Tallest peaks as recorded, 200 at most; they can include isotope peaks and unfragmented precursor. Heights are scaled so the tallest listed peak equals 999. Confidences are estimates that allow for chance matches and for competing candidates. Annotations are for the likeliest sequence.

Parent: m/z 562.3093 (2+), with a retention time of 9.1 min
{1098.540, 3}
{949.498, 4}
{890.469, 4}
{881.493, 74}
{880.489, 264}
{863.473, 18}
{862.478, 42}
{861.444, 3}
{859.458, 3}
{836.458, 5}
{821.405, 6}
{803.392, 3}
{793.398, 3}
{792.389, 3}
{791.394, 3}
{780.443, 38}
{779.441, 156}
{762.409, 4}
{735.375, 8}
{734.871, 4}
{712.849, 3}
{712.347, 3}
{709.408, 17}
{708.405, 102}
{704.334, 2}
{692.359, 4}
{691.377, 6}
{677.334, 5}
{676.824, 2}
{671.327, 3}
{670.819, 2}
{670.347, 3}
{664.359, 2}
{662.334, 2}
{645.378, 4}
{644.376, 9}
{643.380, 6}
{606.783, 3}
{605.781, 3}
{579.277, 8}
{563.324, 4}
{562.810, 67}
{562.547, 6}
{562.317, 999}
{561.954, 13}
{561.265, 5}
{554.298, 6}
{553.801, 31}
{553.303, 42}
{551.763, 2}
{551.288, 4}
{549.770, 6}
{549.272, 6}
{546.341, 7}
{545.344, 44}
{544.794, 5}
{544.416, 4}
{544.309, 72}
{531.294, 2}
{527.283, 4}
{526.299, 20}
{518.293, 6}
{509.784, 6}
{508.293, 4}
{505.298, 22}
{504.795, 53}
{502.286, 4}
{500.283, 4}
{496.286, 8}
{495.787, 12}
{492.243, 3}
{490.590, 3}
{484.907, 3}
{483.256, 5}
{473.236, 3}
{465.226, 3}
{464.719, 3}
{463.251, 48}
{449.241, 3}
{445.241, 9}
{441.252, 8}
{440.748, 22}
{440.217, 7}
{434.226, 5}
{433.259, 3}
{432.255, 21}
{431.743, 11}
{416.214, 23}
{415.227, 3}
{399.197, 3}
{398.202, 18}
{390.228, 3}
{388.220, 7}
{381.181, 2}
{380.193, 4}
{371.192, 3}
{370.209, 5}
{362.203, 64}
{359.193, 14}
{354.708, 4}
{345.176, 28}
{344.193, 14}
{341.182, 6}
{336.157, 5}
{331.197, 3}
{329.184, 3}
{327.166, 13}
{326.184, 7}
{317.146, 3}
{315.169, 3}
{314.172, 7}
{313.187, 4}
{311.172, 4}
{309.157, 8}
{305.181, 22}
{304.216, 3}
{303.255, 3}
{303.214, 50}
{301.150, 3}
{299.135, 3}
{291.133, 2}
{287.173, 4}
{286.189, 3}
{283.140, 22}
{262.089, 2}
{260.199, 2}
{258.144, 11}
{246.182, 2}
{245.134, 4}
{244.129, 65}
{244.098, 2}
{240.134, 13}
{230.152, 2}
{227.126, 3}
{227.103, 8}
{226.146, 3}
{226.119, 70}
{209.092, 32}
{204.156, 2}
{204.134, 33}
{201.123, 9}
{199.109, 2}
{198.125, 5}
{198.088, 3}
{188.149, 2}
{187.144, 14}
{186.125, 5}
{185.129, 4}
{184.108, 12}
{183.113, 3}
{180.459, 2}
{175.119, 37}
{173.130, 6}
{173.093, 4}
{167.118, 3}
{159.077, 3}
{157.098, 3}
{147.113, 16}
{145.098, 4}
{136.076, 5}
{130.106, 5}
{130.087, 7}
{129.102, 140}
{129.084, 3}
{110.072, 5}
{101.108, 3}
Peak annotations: y1 +R at 175.119, y2 +K at 303.214, y3 +E at 432.255, y4 +L at 545.344, y5 +Y at 708.405, y5 2+ at 354.708, y6 +A at 779.441, y6 2+ at 390.228, y7 +T at 880.489, y7 2+ at 440.748, y8 2+ +K at 504.795, b2 +DK at 244.129, b3 +T at 345.176, b4 +A at 416.214, b5 +Y at 579.277, b6 +L at 692.359, b7 +E at 821.405, b8 +K at 949.498, y2-NH3 at 286.189, y3-NH3 at 415.227, y5-NH3 at 691.377, y6-NH3 at 762.409, y7-H2O at 862.478, y7-H2O 2+ at 431.743, y8-H2O 2+ at 495.787, b2-H2O at 226.119, b2-NH3 at 227.103, b3-H2O at 327.166, b4-H2O at 398.202, b7-H2O at 803.392, a4 at 388.220, precursor-H2O 2+ at 553.303, internal-TA-CO at 145.098, internal-TA at 173.093, internal-KT at 230.152, internal-EK-H2O at 240.134, internal-EK at 258.144, internal-TAY at 336.157, internal-TAYL at 449.241, immonium K at 101.108, immonium Y at 136.076, b2 13C at 245.134, y2 13C at 304.216, y3 13C at 433.259, y7 2+ 13C at 441.252, y8-H2O 2+ 13C at 496.286, y8 2+ 13C at 505.298, precursor-H2O 2+ 13C at 553.801, precursor-H2O 2+ 13C2 at 554.298, y5 13C at 709.408, y6 13C at 780.443, y7-H2O 13C at 863.473, y7 13C at 881.493
Sequences that fit:
1. DKTAYLEKR (confident)
Mods: none
Chemical formula: C49H82N14O16
Calculated monoisotopic mass: 1122.6033 Da
Precursor error: +0.6 ppm
Intensity explained: 42%
Backbone bonds with an ion: 8 of 8
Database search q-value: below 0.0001
Organism: Akkermansia muciniphila
Precursor neutral mass: 1122.604 Da
Residues the ladder does not order: none

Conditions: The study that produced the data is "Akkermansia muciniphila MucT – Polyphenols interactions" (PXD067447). Taxon: Akkermansia muciniphila ATCC BAA-835. Experimental condition: strain: MucT (ATCC BAA-835); material: cells; medium: basal medium; treatment: vehicle control; time: 21 h. The digest was prepared with trypsin. MS/MS on Orbitrap Exploris 480, fragmentation by HCD.